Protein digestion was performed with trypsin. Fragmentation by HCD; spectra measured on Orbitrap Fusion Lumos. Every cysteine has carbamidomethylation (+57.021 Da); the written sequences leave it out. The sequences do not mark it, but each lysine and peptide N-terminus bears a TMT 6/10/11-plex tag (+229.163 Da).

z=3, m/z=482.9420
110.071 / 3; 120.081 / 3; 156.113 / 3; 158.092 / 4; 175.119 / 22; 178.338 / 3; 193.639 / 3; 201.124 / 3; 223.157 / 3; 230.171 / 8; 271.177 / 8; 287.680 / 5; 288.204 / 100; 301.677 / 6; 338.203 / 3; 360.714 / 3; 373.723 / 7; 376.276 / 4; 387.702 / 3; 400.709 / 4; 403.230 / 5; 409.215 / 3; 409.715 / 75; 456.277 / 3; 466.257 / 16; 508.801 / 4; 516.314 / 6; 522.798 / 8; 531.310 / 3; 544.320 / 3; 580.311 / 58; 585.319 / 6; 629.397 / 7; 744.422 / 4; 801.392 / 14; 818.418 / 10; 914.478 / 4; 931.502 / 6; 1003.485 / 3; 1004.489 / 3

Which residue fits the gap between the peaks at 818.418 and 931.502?
Taking the difference yields 113.084, in agreement with leucine or isoleucine (L/I), residue mass 113.084.

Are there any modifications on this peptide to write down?
No, there is none to report.

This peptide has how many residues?
A total of 10 residues.

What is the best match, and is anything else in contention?
RSETDLLDIR, probability 99%

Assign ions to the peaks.
y2 at 288.204, b5++ at 409.715, b8++ at 580.311, y1 at 175.119, b6++ at 466.257, b5-NH3 at 801.392, b5 at 818.418, b7++ at 522.798, y2-NH3 at 271.177, tag ion at 230.171, y5 at 629.397, y4 at 516.314, b3++ at 301.677, b6 at 931.502, b3-NH3 at 585.319, y3 at 403.230, y1-NH3 at 158.092, y6 at 744.422, b5-H2O++ at 400.709, b6-NH3 at 914.478, b2-NH3 at 456.277, b1++ at 193.639

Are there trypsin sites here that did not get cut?
1 (after R1).

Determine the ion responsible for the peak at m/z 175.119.
The ion y1 accounts for m/z 175.119: the last residue (R), charge 1+.

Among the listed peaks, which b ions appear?
b1, b3, b5, b6, b7 and b8.

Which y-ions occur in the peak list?
y1, y2, y3, y4, y5 and y6.